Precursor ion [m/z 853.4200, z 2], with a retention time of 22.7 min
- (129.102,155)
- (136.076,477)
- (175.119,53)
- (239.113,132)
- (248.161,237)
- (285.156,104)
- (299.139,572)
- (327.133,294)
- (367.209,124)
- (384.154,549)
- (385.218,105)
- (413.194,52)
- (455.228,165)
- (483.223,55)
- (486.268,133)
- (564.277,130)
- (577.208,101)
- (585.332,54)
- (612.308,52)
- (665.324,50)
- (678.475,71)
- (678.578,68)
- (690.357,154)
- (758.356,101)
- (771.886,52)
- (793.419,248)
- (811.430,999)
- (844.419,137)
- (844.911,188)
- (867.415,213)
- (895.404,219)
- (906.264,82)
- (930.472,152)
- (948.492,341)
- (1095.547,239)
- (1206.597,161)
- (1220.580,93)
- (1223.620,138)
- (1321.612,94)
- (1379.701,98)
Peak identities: y1-H2O = 129.102 | imm Y = 136.076 | int(TH) = 239.113 | y2 = 248.161 | int(GVQ) = 285.156 | a2 = 299.139 | b2 = 327.133 | y3-H2O = 367.209 | b3 = 384.154 | y3 = 385.218 | int(QFH) = 413.194 | a4 = 455.228 | b4 = 483.223 | y4 = 486.268 | int(PEVTH) = 564.277 | y5 = 585.332 | y10^2 = 612.308 | int(PEVTHT) = 665.324 | y12^2 = 690.357 | b6 = 758.356 | y13^2 = 771.886 | y7-H2O = 793.419 | y7 = 811.430 | precursor-H2O^2 = 844.419 | precursor-NH3^2 = 844.911 | a7 = 867.415 | b7 = 895.404 | y8-H2O = 930.472 | y8 = 948.492 | y9 = 1095.547 | y10-NH3 = 1206.597 | b10 = 1220.580 | y10 = 1223.620 | b11 = 1321.612 | y12 = 1379.701
Matches:
- YYGVQFHPEVTHTK, 99%
Calculated mass: 1704.8260 Da
Precursor error: -0.3 ppm
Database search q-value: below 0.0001
Observed mass: 1704.825 Da

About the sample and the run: Digested with trypsin. The instrument was Q Exactive.